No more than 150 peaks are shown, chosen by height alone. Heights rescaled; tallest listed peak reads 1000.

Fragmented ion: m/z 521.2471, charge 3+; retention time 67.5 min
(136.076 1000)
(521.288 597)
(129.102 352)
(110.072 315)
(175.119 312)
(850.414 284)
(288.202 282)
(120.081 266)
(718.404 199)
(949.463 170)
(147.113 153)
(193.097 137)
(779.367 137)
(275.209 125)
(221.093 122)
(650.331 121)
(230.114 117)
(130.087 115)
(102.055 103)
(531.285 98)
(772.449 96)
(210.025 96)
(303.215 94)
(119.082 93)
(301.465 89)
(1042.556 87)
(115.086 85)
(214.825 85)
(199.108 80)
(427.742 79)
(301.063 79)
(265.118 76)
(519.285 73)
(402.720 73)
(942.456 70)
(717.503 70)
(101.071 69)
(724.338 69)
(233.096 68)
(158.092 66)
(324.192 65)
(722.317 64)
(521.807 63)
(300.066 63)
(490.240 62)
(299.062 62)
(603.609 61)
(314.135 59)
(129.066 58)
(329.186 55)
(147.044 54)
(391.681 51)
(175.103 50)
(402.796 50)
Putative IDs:
1) YGYTQVAEMTDRK - high, 99%
Modified residues: none; Formula: C67H104N18O23S; Precursor error: -3.1 ppm; Explained intensity: 39%; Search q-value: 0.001; Order not fixed by the main ion series: Y1-G2, Y3-Q5, T10-D11
Annotated peaks: Y immonium 136.076, y1-H2O 129.102, y7 850.414, y8 949.463, y1 147.113, a2 193.097, y6 779.367, b2 221.093, y5 650.331, y1-NH3 130.087, E immonium 102.055, y2 303.215, y4 519.285, Q immonium 101.071

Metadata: The sample analysed here came from Sus scrofa domesticus. Protease for the digest: trypsin. Acquired on Q Exactive HF with HCD.